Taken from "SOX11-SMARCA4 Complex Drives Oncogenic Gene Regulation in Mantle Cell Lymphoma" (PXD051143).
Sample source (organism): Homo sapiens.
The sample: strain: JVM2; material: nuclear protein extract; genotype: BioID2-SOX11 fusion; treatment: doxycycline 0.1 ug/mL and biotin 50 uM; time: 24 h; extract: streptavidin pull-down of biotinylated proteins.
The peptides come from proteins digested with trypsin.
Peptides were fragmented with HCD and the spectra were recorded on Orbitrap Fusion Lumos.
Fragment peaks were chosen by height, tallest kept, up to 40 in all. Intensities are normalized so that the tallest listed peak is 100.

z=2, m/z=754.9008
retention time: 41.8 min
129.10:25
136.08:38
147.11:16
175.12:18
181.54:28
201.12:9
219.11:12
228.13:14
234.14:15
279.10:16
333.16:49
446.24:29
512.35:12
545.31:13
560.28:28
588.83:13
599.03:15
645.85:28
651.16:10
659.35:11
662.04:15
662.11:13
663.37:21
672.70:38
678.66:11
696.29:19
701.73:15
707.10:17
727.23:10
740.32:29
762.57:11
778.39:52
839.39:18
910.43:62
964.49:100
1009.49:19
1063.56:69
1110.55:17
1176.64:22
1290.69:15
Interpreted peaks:
y1 +K	147.11
y2 +S	234.14
y7	663.37
y8 +D	778.39
y9 +K[Carboxymethyl]	964.49
y10 +V	1063.56
y11 +L	1176.64
y11++	588.83
y12 +N	1290.69
y12++	645.85
b2 +AF	219.11
b3 +N	333.16
b4 +L	446.24
b5 +V	545.31
y1-H2O	129.10
LS internal	201.12
NL internal	228.13
Putative IDs: {"AFNLVK[Carboxymethyl]DSATGLSK": 0.75}